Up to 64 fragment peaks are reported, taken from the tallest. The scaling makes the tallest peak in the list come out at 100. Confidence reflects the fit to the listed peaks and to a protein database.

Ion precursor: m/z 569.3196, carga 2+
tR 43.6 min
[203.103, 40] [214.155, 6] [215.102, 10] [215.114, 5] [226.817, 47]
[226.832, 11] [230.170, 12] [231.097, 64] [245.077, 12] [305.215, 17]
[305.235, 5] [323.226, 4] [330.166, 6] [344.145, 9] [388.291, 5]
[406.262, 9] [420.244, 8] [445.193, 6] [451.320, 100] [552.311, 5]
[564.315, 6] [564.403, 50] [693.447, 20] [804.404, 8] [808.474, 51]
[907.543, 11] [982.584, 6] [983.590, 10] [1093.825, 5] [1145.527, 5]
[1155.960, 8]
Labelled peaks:
| m/z | ion |
|---|---|
| 451.320 | y1 +K(+304.21) |
| 564.403 | y2 +L |
| 693.447 | y3 +E |
| 808.474 | y4 +D |
| 907.543 | y5 +V |
| 231.097 | b2 +TE |
| 330.166 | b3 +V |
| 445.193 | b4 +D |
| 203.103 | a2 |
| 215.102 | VD internal |
| 245.077 | DE internal |
| 344.145 | EVD internal |
| 305.215 | whole tag |
Leading candidate: TEVDELK(+304.21), probability 0.98
Modifications: a TMTpro tag on K7
Error: -0.3 ppm
From protein: Putative Flp pilus-assembly TadG-like N-terminal domain-containing protein (Bd0148, Q6MRD9)
Protein positions: 341-347
Taxon: Bdellovibrio bacteriovorus
Neutral mass: 1136.625 Da

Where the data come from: Proteolysis: trypsin. Spectra were acquired on Orbitrap Fusion Lumos.